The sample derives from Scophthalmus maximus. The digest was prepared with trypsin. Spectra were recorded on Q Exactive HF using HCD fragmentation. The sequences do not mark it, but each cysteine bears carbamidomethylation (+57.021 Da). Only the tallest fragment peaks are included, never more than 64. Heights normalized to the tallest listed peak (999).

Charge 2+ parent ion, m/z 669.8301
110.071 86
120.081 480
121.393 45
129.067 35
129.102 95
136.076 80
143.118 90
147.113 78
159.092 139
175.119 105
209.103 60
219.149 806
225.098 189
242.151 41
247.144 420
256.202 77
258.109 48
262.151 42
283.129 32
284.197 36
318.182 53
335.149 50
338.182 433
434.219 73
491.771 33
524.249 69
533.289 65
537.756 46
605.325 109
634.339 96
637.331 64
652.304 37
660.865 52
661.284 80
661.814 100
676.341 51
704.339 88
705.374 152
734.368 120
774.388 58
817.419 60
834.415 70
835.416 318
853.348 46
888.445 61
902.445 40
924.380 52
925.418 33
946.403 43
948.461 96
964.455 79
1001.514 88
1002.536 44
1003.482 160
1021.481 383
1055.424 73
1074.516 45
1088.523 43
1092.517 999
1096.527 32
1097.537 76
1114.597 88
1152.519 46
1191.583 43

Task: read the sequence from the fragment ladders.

For the precursor at m/z 669.8301 in charge state 2+, the neutral mass is 1337.646 Da.

The y series goes from the C-terminus, and its starting value is water plus a proton (19.018):
y1 175.119: +156.101 = R
y2 262.151: +87.032 = S
y 605.325: +343.174 = a gap, left open
y 734.368: +129.043 = E
y 835.416: +101.048 = T
y 964.455: +129.039 = E
y 1021.481: +57.026 = G
y 1092.517: +71.036 = A
y 1191.583: +99.066 = V
Interval from the last y ion to the full peptide (MH+): 147.07 = F

b ladder from the N-terminus, baseline proton = 1.007:
b2 247.144: +246.137 = perhaps F + V (order unknown)
b3 318.182: +71.038 = A

The steps fix FVAGETE(343.174 Da)SR, where a mass stands for residues that they leave open.

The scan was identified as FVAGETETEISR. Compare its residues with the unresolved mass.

343.174 = TEI (calculated 343.174)
The whole peptide comes to 1337.646 Da, against 1337.646 measured.

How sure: 99%
Explained peaks: imm F at 120.081 | AG internal at 129.067 | y1 at 175.119 | a2 at 219.149 | b2 at 247.144 | AGE internal at 258.109 | y2 at 262.151 | b3 at 318.182 | y10-H2O 2+ at 537.756 | y5 at 605.325 | y6 at 734.368 | y7 at 835.416 | y8 at 964.455 | y9 at 1021.481 | y10-H2O at 1074.516 | y10 at 1092.517 | y11 at 1191.583